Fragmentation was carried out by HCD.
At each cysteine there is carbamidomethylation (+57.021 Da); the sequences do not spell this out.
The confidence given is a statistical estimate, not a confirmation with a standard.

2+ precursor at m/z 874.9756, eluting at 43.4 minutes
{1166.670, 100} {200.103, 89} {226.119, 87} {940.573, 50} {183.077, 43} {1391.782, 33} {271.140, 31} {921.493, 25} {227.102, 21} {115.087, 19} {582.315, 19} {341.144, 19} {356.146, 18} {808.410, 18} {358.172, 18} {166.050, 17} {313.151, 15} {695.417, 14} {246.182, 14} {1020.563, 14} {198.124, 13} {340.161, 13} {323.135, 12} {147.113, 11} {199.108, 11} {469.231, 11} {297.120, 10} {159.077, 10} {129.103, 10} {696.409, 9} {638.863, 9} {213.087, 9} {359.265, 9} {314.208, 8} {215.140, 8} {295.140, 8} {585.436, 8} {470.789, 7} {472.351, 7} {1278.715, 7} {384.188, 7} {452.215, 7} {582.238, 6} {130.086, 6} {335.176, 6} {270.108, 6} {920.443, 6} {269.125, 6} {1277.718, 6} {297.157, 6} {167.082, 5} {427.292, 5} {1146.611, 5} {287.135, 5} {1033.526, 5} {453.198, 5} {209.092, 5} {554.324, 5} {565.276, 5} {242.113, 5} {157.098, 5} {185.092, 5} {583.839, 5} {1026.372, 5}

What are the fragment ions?
147.113 → y1 +K
246.182 → y2 +V
359.265 → y3 +I
472.351 → y4 +L
585.436 → y5 +L
940.573 → y8 +PEE
470.789 → y8^2
1166.670 → y10 +PE
583.839 → y10^2
1391.782 → y12 +PQ
200.103 → b2 +AQ
271.140 → b3 +A
358.172 → b4 +S
129.103 → y1-H2O
130.086 → y1-NH3
638.863 → y11-H2O^2
183.077 → b2-NH3
340.161 → b4-H2O
341.144 → b4-NH3
565.276 → b6-H2O
157.098 → internal SP-CO
159.077 → internal AS
167.082 → internal SP-H2O
185.092 → internal SP
198.124 → internal PQ-CO
199.108 → internal PE-CO
209.092 → internal PE-H2O
226.119 → internal PQ
227.102 → internal PE
269.125 → internal QAS-H2O
287.135 → internal QAS
295.140 → internal SPQ-H2O
313.151 → internal SPQ
356.146 → internal EPE
384.188 → internal QASP
452.215 → internal PQPE
453.198 → internal PEPE
469.231 → internal PEEL
582.238 → internal PEPEE
582.315 → internal PEELL

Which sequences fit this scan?
AQASPQPEPEELLIVK
Certainty: 99%

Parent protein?
Zinc finger and SCAN domain-containing protein 20 (ZSCAN20, P17040), residues 9 to 24.

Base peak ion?
Ion: y10. m/z: 1166.670. Corresponds to the last 10 residues (PEPEELLIVK), charge 1+.

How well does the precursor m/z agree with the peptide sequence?
The expected m/z is 874.9751, making the error +0.6 ppm.